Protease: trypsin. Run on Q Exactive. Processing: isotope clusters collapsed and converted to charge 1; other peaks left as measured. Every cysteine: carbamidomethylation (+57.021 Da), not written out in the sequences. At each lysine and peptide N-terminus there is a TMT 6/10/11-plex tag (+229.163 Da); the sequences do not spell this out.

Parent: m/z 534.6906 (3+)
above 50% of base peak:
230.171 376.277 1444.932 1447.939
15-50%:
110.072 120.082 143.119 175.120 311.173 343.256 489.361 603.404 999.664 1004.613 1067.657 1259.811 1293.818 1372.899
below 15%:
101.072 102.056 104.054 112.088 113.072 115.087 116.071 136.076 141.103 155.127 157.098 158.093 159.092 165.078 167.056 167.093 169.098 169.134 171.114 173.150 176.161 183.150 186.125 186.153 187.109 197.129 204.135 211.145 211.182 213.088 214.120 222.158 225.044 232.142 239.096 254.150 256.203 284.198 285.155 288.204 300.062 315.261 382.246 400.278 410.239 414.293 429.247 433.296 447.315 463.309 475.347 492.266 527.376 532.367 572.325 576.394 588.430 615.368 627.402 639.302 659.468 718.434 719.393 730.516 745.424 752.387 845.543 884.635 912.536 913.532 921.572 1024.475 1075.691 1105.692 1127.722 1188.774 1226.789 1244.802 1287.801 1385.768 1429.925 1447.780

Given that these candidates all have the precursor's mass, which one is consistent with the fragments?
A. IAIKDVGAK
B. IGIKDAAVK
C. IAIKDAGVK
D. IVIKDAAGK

Candidate C. Matching b and y ions: 13 for A, 7 for B, 15 for C and 5 for D.

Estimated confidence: 0.99
Assignments: 230.17 [whole tag], 315.26 [a_1], 343.26 [b_1], 376.28 [y_1], 414.29 [b_2], 475.35 [y_2], 527.38 [b_3], 532.37 [y_3], 603.40 [y_4], 718.43 [y_5], 884.64 [b_4], 999.66 [b_5], 1075.69 [y_6], 1127.72 [b_7], 1188.77 [y_7], 1226.79 [b_8], 1259.81 [y_8]